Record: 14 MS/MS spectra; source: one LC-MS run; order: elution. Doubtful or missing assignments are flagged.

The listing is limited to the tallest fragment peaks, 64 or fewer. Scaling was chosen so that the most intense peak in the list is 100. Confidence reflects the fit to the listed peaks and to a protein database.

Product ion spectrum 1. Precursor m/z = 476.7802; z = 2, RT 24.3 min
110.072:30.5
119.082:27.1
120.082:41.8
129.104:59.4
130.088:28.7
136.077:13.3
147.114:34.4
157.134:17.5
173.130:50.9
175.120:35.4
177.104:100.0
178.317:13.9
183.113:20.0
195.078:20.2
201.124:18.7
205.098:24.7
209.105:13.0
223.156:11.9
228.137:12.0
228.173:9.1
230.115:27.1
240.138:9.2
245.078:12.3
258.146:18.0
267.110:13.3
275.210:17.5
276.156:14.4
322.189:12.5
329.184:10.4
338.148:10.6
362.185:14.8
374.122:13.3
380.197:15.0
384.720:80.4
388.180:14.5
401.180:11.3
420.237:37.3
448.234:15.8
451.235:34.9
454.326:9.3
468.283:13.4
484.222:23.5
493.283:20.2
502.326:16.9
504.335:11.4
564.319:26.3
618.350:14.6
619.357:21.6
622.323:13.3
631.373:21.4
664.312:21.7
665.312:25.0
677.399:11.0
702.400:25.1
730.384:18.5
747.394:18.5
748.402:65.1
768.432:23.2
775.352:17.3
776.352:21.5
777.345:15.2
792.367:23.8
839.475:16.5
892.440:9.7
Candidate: IAHELIEK
Est. probability: 0.99
Modifications: none
Matched intensity: 37%
Backbone bonds with an ion: 7 of 7
Marked peaks: 384.720 = y6++, 129.104 = y1-H2O, 420.237 = y7++, 451.235 = b4, 147.114 = y1, 110.072 = imm. H, 130.088 = y1-NH3, 564.319 = b5, 768.432 = y6, 631.373 = y5, 493.283 = int HELI, 258.146 = y2-H2O, 157.134 = a2, 502.326 = y4, 839.475 = y7, 380.197 = int HEL, 362.185 = int HEL-H2O, 276.156 = y2, 322.189 = b3, 677.399 = b6, 338.148 = int AHE

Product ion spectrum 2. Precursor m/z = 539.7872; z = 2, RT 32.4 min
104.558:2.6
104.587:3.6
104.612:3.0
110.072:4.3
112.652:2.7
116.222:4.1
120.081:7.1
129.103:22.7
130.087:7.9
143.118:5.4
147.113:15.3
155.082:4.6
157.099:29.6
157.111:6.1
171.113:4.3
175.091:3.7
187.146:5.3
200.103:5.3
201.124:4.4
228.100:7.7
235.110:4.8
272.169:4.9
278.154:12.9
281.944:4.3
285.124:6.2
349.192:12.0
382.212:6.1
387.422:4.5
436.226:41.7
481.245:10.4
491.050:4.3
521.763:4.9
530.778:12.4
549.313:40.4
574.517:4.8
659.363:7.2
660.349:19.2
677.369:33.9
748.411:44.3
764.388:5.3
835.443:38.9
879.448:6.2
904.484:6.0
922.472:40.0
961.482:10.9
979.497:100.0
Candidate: VGSSAQISAMK
Est. probability: 0.99
Modifications: none
Matched intensity: 80%
Backbone bonds with an ion: 10 of 10
Marked peaks: 979.497 = y10, 748.411 = y7, 436.226 = y4, 549.313 = y5, 922.472 = y9, 835.443 = y8, 677.369 = y6, 157.099 = b2, 129.103 = a2, 660.349 = y6-NH3, 147.113 = y1, 278.154 = y2, 530.778 = prec-H2O++, 349.192 = y3, 961.482 = y10-H2O, 481.245 = y10-H2O++, 130.087 = y1-NH3, 659.363 = y6-H2O, 200.103 = int AQ, 201.124 = int IS

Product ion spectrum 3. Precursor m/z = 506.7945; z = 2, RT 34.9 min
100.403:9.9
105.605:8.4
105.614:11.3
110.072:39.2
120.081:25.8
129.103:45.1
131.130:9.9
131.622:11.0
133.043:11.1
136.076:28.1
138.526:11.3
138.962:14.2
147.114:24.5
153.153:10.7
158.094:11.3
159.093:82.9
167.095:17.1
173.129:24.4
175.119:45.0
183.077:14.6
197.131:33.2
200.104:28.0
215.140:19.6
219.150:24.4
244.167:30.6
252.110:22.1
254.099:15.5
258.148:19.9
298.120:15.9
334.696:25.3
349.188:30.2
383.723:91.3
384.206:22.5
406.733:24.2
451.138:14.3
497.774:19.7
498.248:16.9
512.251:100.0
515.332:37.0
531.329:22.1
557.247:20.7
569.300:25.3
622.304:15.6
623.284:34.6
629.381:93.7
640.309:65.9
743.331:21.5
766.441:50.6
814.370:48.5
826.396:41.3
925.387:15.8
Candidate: FVHNIINR
Est. probability: 0.65
Marked peaks: 629.381 = y5, 383.723 = y6++, 766.441 = y6, 175.119 = y1, 110.072 = imm. H, 515.332 = y4, 120.081 = imm. F, 219.150 = a2, 384.206 = b3, 497.774 = prec-H2O++, 498.248 = b4, 158.094 = y1-NH3

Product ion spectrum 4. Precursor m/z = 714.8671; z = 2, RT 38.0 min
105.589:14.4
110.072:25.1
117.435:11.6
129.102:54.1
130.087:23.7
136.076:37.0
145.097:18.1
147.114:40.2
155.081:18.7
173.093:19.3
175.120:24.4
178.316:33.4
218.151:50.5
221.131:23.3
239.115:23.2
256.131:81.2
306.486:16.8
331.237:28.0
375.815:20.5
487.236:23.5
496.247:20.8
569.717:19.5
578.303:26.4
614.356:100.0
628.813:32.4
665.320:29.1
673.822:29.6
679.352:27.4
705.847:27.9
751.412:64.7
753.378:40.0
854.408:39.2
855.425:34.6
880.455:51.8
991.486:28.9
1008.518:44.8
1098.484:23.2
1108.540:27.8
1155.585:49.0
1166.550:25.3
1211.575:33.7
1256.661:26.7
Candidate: ATTFQEHGPELAK
Est. probability: 0.99
Modifications: none
Matched intensity: 64%
Backbone bonds with an ion: 10 of 12
Marked peaks: 614.356 = y6, 256.131 = b3-H2O, 751.412 = y7, 129.102 = y1-H2O, 880.455 = y8, 218.151 = y2, 1155.585 = y10, 1008.518 = y9, 147.114 = y1, 1211.575 = b11, 628.813 = y11++, 991.486 = y9-NH3, 331.237 = y3, 705.847 = prec-H2O++, 679.352 = y12++, 578.303 = y10++, 110.072 = imm. H, 130.087 = y1-NH3, 1098.484 = b10, 496.247 = y9-NH3++, 173.093 = b2, 155.081 = b2-H2O, 145.097 = a2

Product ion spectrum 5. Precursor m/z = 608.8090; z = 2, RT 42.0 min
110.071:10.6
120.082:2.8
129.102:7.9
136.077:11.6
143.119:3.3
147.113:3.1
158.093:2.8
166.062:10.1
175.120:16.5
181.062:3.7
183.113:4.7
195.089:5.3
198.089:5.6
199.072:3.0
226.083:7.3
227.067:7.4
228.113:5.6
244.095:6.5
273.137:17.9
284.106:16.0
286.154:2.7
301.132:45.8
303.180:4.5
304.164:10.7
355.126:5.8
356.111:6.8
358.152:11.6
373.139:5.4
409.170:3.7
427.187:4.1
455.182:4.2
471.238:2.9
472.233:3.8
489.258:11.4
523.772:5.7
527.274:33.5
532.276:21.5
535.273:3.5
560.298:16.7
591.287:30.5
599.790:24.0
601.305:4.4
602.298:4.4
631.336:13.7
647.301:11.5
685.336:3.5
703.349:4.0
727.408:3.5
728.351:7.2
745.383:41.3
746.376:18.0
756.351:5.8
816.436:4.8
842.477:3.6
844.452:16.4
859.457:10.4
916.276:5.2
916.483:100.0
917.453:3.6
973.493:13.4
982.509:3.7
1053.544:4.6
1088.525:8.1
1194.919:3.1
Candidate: YHGLVDVEER
Est. probability: 0.99
Modifications: none
Matched intensity: 48%
Backbone bonds with an ion: 8 of 9
Marked peaks: 916.483 = y8, 301.132 = b2, 527.274 = y9++, 532.276 = y4, 746.376 = y6, 273.137 = a2, 175.120 = y1, 358.152 = b3, 136.077 = imm. Y, 647.301 = y5, 304.164 = y2, 110.071 = imm. H, 859.457 = y7, 195.089 = int HG, 1053.544 = y9, 685.336 = b6, 471.238 = b4, 158.093 = y1-NH3, 286.154 = y2-H2O

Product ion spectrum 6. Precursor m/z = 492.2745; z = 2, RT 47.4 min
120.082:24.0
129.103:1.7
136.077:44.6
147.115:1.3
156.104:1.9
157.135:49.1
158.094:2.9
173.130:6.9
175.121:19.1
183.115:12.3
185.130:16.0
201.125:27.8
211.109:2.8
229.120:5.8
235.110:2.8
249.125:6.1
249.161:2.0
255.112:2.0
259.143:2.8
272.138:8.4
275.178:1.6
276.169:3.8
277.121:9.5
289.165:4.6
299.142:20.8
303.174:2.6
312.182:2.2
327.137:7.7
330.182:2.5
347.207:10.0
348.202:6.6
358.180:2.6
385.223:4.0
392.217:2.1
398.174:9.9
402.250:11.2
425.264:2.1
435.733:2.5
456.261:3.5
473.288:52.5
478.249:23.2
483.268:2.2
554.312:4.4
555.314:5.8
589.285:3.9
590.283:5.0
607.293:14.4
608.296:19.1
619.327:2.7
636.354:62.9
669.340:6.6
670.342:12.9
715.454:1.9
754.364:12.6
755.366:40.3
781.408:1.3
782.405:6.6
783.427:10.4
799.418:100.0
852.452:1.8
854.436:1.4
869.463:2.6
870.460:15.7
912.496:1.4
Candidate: AIYYAINR
Est. probability: 0.99
Modifications: none
Matched intensity: 56%
Backbone bonds with an ion: 7 of 7
Marked peaks: 799.418 = y6, 636.354 = y5, 473.288 = y4, 157.135 = a2, 136.077 = imm. Y, 299.142 = int YY-CO, 175.121 = y1, 185.130 = b2, 402.250 = y3, 398.174 = int YYA, 272.138 = y2-NH3, 327.137 = int YY, 289.165 = y2, 385.223 = y3-NH3, 456.261 = y4-NH3, 158.094 = y1-NH3, 235.110 = int YA, 619.327 = y5-NH3, 330.182 = b3-H2O, 483.268 = prec-H2O++, 912.496 = y7

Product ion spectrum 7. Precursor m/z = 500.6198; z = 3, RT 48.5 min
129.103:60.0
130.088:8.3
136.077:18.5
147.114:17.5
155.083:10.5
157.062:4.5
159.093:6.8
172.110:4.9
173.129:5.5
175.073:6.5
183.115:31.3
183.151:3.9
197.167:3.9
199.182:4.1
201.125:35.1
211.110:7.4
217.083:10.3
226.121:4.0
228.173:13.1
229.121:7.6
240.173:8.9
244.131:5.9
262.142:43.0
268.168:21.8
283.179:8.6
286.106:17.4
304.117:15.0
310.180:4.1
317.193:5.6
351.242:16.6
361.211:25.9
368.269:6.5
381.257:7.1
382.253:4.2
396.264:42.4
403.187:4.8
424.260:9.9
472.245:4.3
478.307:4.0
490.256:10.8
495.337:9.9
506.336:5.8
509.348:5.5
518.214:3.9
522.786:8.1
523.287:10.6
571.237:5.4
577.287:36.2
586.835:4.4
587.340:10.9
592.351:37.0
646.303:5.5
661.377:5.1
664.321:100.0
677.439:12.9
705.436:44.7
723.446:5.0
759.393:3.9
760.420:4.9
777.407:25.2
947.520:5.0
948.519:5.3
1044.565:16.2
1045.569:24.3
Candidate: EVVKPGILSSEVDK
Est. probability: 0.99
Modifications: none
Matched intensity: 74%
Backbone bonds with an ion: 11 of 13
Marked peaks: 664.321 = y6, 129.103 = y1-H2O, 705.436 = b7-H2O, 262.142 = y2, 396.264 = int KPGI, 592.351 = b6-H2O, 577.287 = y5, 201.125 = a2, 361.211 = y3, 777.407 = y7, 268.168 = b5-H2O++, 147.114 = y1, 286.106 = int SSE-H2O, 1044.565 = y10, 304.117 = int SSE, 228.173 = int VK, 490.256 = y4, 523.287 = y10++ isotope, 155.083 = int PG, 217.083 = int SE, 283.179 = int KPG, 130.088 = y1-NH3, 522.786 = y10++, 229.121 = b2, 211.110 = b2-H2O, 175.073 = int SS, 244.131 = y2-H2O, 948.519 = y9 isotope, 947.520 = y9, 723.446 = b7, 403.187 = int SSEV, 157.062 = int SS-H2O, 586.835 = y11++, 472.245 = y4-H2O, 310.180 = b3-H2O, 759.393 = y7-H2O

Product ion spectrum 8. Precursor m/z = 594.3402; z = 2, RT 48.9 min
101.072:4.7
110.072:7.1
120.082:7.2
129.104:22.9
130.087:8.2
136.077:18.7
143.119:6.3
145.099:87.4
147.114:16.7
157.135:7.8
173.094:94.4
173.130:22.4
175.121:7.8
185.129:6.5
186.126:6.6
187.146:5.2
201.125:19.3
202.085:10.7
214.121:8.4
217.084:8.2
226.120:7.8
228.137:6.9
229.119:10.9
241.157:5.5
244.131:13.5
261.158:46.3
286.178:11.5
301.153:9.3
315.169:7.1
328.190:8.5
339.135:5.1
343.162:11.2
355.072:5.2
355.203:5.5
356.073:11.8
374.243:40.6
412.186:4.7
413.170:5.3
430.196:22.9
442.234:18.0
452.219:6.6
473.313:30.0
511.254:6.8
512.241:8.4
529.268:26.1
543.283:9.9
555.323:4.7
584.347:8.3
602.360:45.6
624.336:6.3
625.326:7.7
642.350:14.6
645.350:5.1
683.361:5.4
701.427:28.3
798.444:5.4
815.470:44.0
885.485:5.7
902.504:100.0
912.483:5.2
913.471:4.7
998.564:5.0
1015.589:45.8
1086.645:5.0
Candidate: TALSNVEVINK
Est. probability: 0.99
Modifications: none
Matched intensity: 79%
Backbone bonds with an ion: 9 of 10
Marked peaks: 902.504 = y8, 173.094 = b2, 145.099 = a2, 261.158 = y2, 1015.589 = y9, 602.360 = y5, 815.470 = y7, 374.243 = y3, 473.313 = y4, 701.427 = y6, 129.104 = y1-H2O, 430.196 = int SNVE, 173.130 = int LS-CO, 201.125 = int LS, 442.234 = int NVEV, 147.114 = y1, 244.131 = y2-NH3, 286.178 = b3, 343.162 = int NVE, 229.119 = int VE, 202.085 = int SN, 301.153 = int SNV, 328.190 = int VEV, 214.121 = int NV, 584.347 = y5-H2O, 130.087 = y1-NH3, 157.135 = int AL-CO, 315.169 = int LSN, 228.137 = int IN, 186.126 = int NV-CO, 185.129 = int AL, 885.485 = y8-NH3, 355.203 = b4-H2O, 798.444 = y7-NH3, 998.564 = y9-NH3

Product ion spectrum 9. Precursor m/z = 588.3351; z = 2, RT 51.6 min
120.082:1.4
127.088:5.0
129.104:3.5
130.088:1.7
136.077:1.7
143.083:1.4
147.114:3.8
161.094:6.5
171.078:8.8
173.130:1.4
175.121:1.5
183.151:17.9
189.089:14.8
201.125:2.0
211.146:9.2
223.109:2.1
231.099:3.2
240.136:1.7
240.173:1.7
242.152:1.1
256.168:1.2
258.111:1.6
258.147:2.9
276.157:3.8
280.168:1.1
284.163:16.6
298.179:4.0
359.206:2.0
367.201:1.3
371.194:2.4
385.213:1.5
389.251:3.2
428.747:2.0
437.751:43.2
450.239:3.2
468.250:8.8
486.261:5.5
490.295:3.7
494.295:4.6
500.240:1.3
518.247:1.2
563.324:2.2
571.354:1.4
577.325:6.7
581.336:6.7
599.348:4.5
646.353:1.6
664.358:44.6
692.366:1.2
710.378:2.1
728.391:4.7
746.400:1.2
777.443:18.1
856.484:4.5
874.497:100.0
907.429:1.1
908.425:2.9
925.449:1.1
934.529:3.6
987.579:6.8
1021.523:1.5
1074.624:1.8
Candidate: TSLPISSTIEK
Est. probability: 0.99
Modifications: none
Matched intensity: 84%
Backbone bonds with an ion: 9 of 10
Marked peaks: 874.497 = y8, 664.358 = y6, 437.751 = y8++, 777.443 = y7, 183.151 = int LP-CO, 284.163 = b3-H2O, 189.089 = b2, 211.146 = int LP, 171.078 = b2-H2O, 987.579 = y9, 581.336 = b6-H2O, 577.325 = y5, 161.094 = a2, 486.261 = int PISST, 494.295 = y9++, 856.484 = y8-H2O, 599.348 = b6, 298.179 = int SLP, 276.157 = y2, 147.114 = y1, 490.295 = y4, 129.104 = y1-H2O, 258.147 = y2-H2O, 428.747 = y8-H2O++, 201.125 = int SL, 1074.624 = y10, 130.088 = y1-NH3, 646.353 = y6-H2O, 385.213 = int PISS, 173.130 = int SL-CO, 571.354 = a6, 280.168 = int SLP-H2O

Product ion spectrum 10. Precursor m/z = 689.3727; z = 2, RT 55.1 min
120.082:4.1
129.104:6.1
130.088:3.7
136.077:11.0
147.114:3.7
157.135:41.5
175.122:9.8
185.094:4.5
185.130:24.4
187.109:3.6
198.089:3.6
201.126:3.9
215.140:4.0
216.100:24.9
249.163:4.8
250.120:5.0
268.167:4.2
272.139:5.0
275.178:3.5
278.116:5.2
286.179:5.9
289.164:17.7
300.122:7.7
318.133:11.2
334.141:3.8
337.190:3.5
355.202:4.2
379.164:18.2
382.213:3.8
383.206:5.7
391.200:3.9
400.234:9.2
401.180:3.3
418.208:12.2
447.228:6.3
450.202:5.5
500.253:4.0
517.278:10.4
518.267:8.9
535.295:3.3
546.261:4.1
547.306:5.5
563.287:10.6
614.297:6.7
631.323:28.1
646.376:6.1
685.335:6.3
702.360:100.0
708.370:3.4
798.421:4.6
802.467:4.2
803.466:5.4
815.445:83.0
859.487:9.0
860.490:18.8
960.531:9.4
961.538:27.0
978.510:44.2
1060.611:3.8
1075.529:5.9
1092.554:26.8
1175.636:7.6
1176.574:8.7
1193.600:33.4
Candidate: AITNYIANVENR
Est. probability: 0.90
Modifications: none
Matched intensity: 75%
Backbone bonds with an ion: 10 of 11
Marked peaks: 702.360 = y6, 815.445 = y7, 978.510 = y8, 157.135 = a2, 1193.600 = y10, 631.323 = y5, 1092.554 = y9, 216.100 = int TN, 185.130 = b2, 379.164 = int TNY, 289.164 = y2, 418.208 = y3, 136.077 = imm. Y, 563.287 = b5, 517.278 = y4, 175.122 = y1, 960.531 = b9, 1176.574 = y10-NH3, 614.297 = y5-NH3, 685.335 = y6-NH3, 1075.529 = y9-NH3, 286.179 = b3, 278.116 = int NY, 272.139 = y2-NH3, 250.120 = int NY-CO, 798.421 = y7-NH3, 268.167 = b3-H2O, 546.261 = b5-NH3, 500.253 = y4-NH3, 215.140 = int IT, 391.200 = int NYI, 382.213 = b4-H2O, 198.089 = int TN-H2O, 535.295 = a5, 401.180 = y3-NH3

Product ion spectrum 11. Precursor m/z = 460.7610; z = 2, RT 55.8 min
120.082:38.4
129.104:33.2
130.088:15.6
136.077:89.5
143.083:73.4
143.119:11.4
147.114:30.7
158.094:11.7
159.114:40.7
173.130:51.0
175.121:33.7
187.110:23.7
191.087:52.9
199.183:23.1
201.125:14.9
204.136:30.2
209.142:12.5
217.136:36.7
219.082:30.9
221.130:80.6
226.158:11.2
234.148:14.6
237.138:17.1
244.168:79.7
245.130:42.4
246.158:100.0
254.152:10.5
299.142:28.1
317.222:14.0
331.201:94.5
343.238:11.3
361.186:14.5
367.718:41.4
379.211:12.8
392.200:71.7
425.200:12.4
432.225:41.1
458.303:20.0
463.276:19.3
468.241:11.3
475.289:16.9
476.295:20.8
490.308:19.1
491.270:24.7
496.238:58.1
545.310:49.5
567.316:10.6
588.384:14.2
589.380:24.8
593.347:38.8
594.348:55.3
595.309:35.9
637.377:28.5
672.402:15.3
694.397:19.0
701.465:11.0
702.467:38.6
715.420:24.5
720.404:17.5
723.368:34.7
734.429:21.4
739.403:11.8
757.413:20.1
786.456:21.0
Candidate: TFDLIPSK
Est. probability: 0.55
Marked peaks: 331.201 = y3, 221.130 = a2, 120.082 = imm. F, 129.104 = y1-H2O, 147.114 = y1, 130.088 = y1-NH3, 672.402 = y6, 234.148 = y2

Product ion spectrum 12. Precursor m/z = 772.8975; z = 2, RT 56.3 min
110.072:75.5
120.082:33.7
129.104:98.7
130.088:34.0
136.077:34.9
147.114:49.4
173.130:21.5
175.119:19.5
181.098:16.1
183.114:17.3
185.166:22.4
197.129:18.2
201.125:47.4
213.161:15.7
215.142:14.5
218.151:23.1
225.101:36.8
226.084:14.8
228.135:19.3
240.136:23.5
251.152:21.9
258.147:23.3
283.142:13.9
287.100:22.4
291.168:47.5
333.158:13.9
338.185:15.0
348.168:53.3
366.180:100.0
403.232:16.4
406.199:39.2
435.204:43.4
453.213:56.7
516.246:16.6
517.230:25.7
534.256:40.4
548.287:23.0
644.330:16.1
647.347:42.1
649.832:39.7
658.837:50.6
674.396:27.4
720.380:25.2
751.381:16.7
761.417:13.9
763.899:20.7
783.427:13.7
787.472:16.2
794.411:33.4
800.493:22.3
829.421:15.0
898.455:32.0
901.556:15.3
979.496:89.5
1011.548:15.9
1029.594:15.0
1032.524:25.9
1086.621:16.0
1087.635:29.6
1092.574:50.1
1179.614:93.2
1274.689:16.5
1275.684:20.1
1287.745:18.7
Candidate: DLHSLGQFIQDGSK
Est. probability: 0.99
Modifications: none
Matched intensity: 70%
Backbone bonds with an ion: 10 of 13
Marked peaks: 366.180 = b3, 129.104 = y1-H2O, 1179.614 = y11, 979.496 = y9, 110.072 = imm. H, 453.213 = b4, 348.168 = b3-H2O, 658.837 = y12++, 1092.574 = y10, 147.114 = y1, 291.168 = y3, 201.125 = a2, 435.204 = b4-H2O, 647.347 = y6, 534.256 = y5, 649.832 = y12-H2O++, 406.199 = y4, 225.101 = int HS, 130.088 = y1-NH3, 120.082 = imm. F, 794.411 = y7, 898.455 = b8, 517.230 = y5-NH3, 240.136 = int SLG-H2O, 258.147 = int SLG, 548.287 = b5-H2O, 251.152 = int LH, 763.899 = prec-H2O++, 751.381 = b7, 516.246 = y5-H2O, 1011.548 = b9, 338.185 = a3, 333.158 = int GQF

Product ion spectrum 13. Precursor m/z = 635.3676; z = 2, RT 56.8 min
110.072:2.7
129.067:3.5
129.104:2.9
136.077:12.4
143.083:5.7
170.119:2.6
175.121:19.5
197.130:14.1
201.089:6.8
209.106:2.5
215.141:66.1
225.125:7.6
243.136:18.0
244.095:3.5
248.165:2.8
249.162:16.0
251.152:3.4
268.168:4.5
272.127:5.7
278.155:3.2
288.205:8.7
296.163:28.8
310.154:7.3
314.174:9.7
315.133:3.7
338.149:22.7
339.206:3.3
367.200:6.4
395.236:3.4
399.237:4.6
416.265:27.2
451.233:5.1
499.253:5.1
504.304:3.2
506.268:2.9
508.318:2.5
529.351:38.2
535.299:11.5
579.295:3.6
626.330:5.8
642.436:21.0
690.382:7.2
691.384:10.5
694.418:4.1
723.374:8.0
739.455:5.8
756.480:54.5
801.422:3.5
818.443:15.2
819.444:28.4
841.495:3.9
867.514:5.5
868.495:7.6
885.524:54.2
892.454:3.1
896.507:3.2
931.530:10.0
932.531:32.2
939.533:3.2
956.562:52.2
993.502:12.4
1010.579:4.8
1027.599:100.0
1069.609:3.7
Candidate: EIAAENLIQLR
Est. probability: 0.99
Modifications: none
Matched intensity: 67%
Backbone bonds with an ion: 9 of 10
Marked peaks: 1027.599 = y9, 215.141 = a2, 756.480 = y6, 885.524 = y7, 956.562 = y8, 529.351 = y4, 296.163 = b3-H2O, 416.265 = y3, 642.436 = y5, 175.121 = y1, 243.136 = b2, 314.174 = b3, 288.205 = y2, 723.374 = b7-H2O, 225.125 = b2-H2O, 868.495 = y7-NH3, 201.089 = int AE, 367.200 = b4-H2O, 739.455 = y6-NH3, 272.127 = int AAE, 143.083 = int AA, 867.514 = y7-H2O, 1010.579 = y9-NH3, 399.237 = y3-NH3, 315.133 = int AEN, 244.095 = int EN, 939.533 = y8-NH3

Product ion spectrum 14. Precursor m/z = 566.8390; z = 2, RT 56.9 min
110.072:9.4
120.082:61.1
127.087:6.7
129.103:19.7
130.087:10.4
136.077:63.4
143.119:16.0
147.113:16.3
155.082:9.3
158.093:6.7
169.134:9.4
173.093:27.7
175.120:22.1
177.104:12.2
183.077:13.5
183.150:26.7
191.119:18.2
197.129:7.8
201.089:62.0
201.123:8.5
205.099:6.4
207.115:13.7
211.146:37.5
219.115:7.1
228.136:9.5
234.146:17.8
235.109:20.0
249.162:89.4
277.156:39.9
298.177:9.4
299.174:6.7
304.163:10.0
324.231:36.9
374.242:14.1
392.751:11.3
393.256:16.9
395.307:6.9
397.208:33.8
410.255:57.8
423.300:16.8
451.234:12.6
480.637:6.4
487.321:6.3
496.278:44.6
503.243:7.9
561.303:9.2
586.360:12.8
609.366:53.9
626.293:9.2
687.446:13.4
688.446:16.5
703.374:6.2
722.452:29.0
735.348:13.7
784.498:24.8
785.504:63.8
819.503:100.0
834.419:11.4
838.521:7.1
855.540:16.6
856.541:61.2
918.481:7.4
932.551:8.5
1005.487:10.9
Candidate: EALPLIVYSK
Est. probability: 0.99
Modifications: none
Matched intensity: 43%
Backbone bonds with an ion: 8 of 9
Marked peaks: 819.503 = y7, 136.077 = imm. Y, 201.089 = b2, 410.255 = y7++, 609.366 = y5, 496.278 = y4, 324.231 = int LPL, 397.208 = y3, 722.452 = y6, 173.093 = a2, 129.103 = y1-H2O, 234.146 = y2, 423.300 = int PLIV, 147.113 = y1, 183.077 = b2-H2O, 586.360 = int PLIVY, 130.087 = y1-NH3

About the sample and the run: The enzyme used for digestion was trypsin. Which instrument and fragmentation? Orbitrap Fusion Lumos and HCD.